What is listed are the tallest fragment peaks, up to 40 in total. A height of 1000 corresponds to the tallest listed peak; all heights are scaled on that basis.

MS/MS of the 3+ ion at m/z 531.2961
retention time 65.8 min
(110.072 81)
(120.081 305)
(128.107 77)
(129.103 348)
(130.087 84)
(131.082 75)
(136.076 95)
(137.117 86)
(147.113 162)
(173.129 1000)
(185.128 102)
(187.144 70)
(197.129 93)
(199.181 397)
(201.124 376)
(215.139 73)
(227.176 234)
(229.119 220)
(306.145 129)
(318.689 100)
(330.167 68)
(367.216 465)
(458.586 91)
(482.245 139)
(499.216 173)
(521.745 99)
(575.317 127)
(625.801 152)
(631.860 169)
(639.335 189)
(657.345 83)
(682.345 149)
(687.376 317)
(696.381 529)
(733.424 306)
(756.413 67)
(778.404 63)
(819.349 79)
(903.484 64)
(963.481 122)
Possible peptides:
1) SIELKDKFQ[+0.9840]NIGAK [tentative]
2) SIELKDKFQN[+0.9840]IGAK [doubtful]
Localization is not certain.
Neutral mass: 1590.866 Da
Interpreted peaks (best match):
| m/z | ion |
|---|---|
| 120.081 | F immonium |
| 129.103 | y1-H2O |
| 130.087 | y1-NH3 |
| 147.113 | y1 |
| 173.129 | a2 |
| 201.124 | b2 |
| 330.167 | b3 |
| 575.317 | y10^2 |
| 631.860 | y11^2 |
| 687.376 | y12-H2O^2 |
| 696.381 | y12^2 |
| 778.404 | y7 |

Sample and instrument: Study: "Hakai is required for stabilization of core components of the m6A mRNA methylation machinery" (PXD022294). The sample material stems from Drosophila melanogaster. Experimental condition: strain: S2R+; material: cells; silac mix: Hakai knockdown (heavy) vs lacZ control knockdown (light), forward. Enzyme: trypsin. Measured on Q Exactive Plus (HCD).